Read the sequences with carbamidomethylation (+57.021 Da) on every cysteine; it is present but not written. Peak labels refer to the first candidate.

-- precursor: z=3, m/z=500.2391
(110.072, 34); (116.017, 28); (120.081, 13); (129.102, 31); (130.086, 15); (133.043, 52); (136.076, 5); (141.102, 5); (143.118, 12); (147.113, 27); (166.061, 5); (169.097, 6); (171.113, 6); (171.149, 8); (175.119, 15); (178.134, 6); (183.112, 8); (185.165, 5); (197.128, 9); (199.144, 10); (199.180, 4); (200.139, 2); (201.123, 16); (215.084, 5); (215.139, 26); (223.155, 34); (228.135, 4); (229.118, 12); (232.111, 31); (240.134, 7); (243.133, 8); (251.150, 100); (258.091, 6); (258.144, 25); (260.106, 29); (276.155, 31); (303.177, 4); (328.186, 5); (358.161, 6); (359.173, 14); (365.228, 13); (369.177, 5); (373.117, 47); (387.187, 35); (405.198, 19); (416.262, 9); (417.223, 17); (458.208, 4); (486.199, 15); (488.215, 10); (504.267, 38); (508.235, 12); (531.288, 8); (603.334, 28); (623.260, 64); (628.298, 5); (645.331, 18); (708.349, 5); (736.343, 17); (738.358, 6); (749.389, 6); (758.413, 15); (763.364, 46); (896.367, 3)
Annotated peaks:
110.072	Imm-H
129.102	y1-H2O
130.086	y1-NH3
133.043	Imm-C(cam)
147.113	y1
171.149	int. VV-CO
199.144	int. VV
201.123	int. DI-CO
223.155	a2
229.118	int. DI
232.111	int. CV-CO
251.150	b2
258.091	int. PC
258.144	y2-H2O
260.106	int. CV
276.155	y2
328.186	int. VVE
358.161	int. VEE
359.173	int. CVV
373.117	int. PCD
387.187	y3-H2O
405.198	y3
486.199	int. LPCD
488.215	int. DICV
504.267	y4
508.235	b4
603.334	y5
623.260	b5
708.349	a6
736.343	b6
763.364	y6
896.367	b7
Candidates:
1. HLPCDICVVEEK (very strong)
Precursor error: -0.1 ppm | Intensity explained: 74% | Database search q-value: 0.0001 | From protein: Glycerol uptake facilitator protein (glpF, P0AER2) | Taxon: Escherichia coli
Further peaks fit a co-eluting peptide: ELLNDLQR/2 at m/z 500.77, with y1 175.119, b2 243.133, y2 303.177, y3 416.262, y4 531.288, y5 645.331, y6 758.413

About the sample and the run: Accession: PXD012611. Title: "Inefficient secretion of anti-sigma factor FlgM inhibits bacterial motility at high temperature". The biological source of the sample is Escherichia coli. Recorded for this sample: run type: fraction series; material: cells; pool: peptides of all growth temperatures (37°C and 42°C); extract: high pH reversed-phase peptide fraction. Cleaved with trypsin. Acquired on Q Exactive.